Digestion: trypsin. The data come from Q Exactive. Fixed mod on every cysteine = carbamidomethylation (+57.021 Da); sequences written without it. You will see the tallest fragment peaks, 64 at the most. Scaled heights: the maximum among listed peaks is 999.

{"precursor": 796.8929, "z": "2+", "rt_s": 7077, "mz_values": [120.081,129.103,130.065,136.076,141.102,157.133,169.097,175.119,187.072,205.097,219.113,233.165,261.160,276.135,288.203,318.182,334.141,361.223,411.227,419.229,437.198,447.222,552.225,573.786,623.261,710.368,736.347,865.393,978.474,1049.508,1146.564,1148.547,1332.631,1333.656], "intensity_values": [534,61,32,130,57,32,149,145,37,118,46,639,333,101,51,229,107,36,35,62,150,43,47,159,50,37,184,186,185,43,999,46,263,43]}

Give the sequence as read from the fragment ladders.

Precursor m/z 796.8929 at 2+ works out to 1591.771 Da neutral mass.

y series, C-terminal end first, starting from the mass of water plus a proton (19.018):
y1 175.119: +156.101 = R
y3 437.198: +262.079 = possibly D + F, or D + M(+15.99), or M + M (order not shown)
y4 552.225: +115.027 = D
y5 623.261: +71.036 = A
y6 736.347: +113.086 = L/I
y7 865.393: +129.046 = E
y8 978.474: +113.081 = L/I
y9 1049.508: +71.034 = A
y10 1146.564: +97.056 = P
y 1332.631: +186.067 = possibly W, or A + D, or E + G (order not shown)
What remains between the final y ion and the whole peptide (MH+)? 260.15 = possibly F + L/I (order not shown)

The b ions, taken from the N-terminus, build up from a proton (1.007):
b2 261.160: +260.153 = possibly F + L/I (order not shown)
b3 318.182: +57.022 = G
b4 447.222: +129.040 = E

What the steps support is [260.153 Da]GEPALELAD[262.079 Da]R; they leave the rest open. L stands for leucine or isoleucine, which have the same mass.

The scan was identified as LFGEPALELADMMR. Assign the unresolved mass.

260.153: LF, 260.152 by calculation
262.079: MM, 262.081 by calculation
The peptide's calculated mass is 1591.774 Da.

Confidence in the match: secure
Fragment ions:
120.081  imm. F
141.102  int PA-CO
169.097  int PA
175.119  y1
187.072  int GE
205.097  int FG
233.165  a2
261.160  b2
318.182  b3
334.141  int FGE
411.227  int EPAL
419.229  a4
437.198  y3
447.222  b4
552.225  y4
573.786  y10 2+
623.261  y5
736.347  y6
865.393  y7
978.474  y8
1049.508  y9
1146.564  y10
1332.631  y12